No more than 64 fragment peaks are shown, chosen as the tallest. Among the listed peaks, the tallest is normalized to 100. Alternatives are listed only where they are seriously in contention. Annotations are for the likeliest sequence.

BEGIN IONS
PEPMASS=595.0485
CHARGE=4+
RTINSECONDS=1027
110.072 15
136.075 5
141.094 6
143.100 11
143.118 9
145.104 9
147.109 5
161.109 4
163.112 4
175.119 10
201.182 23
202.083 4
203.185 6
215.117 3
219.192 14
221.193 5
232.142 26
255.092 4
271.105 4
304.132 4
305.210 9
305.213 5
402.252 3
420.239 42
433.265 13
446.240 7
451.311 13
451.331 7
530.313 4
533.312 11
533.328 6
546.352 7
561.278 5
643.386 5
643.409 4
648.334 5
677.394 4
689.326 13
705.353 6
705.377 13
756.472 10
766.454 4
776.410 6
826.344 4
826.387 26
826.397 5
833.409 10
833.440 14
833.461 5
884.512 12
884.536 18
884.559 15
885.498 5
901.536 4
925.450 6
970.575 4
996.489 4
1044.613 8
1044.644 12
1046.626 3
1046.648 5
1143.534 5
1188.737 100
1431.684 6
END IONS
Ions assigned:
* 110.072 = imm. H
* 175.119 = y1
* 215.117 = y2-NH3
* 232.142 = y2
* 305.213 = intact tag
* 420.239 = b1
* 446.240 = y4
* 533.328 = b2
* 561.278 = y5
* 689.326 = y6
* 705.377 = b4
* 776.410 = b5
* 826.387 = y7
* 833.440 = b6
* 925.450 = y8
* 996.489 = y9
* 1431.684 = y13
Best candidate: (+304.21)-DIN(+0.98)GAGINSSFAVHQDVDGR, probability 95%
Mods: an iTRAQ 8-plex tag on the N-terminus and deamidation on N3 | Elemental formula: C93[13C]7H157N30[15N]O36 | Calculated monoisotopic mass: 2376.1613 Da | Mass error: +1.5 ppm | Bonds covered: 14 of 19 | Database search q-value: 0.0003 | Residues whose order the peaks leave open: N3-G4, N8-F11, V17-D18

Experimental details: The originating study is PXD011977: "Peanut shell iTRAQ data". Sampled organism(s): Arachis hypogaea. iTRAQ-labelled peptides pooled, fractionated by high-pH (pH 9.8) reversed-phase HPLC on a Prominence system, fractions analysed on a TripleTOF 5600. Experimental condition: run type: fraction series; material: shell; extract: high-pH reversed-phase peptide fraction; itraq channels: mixed treatment conditions. Protease used: trypsin. The data come from TripleTOF 5600.